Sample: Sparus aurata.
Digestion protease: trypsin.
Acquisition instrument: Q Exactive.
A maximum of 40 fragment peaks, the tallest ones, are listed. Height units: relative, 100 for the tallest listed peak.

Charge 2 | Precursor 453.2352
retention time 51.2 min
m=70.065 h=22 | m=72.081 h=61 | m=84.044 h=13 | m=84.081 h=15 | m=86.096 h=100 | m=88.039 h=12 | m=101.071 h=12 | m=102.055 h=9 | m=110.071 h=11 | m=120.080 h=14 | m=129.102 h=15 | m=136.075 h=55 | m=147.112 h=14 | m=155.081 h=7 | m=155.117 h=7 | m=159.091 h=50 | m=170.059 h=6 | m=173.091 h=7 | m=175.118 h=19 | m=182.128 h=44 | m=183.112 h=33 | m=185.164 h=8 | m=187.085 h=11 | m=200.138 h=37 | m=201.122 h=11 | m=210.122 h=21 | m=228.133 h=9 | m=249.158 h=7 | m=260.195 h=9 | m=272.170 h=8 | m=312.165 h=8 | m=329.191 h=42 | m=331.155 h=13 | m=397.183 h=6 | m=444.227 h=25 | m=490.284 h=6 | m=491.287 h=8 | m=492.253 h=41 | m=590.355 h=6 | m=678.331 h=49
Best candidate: QVWYGPR
Estimated confidence: near certain
Theoretical neutral mass: 904.4555 Da
Matched intensity: 58%
Neutral mass: 904.456 Da
Order taken from the database: Q1-V2
Peak annotations:
- 72.081: Imm-V
- 136.075: Imm-Y
- 159.091: Imm-W
- 678.331: y(5)
- 329.191: y(3)
- 492.253: y(4)
- 200.138: a(2)
- 444.227: parent-H2O^2
- 70.065: Imm-P
- 210.122: b(2)-H2O
- 175.118: y(1)
- 84.044: Imm-Q-NH3
- 331.155: y(5)-NH3^2
- 101.071: a(1)
- 228.133: b(2)
- 312.165: y(3)-NH3
- 272.170: y(2)
- 155.081: int. GP
- 397.183: b(3)-NH3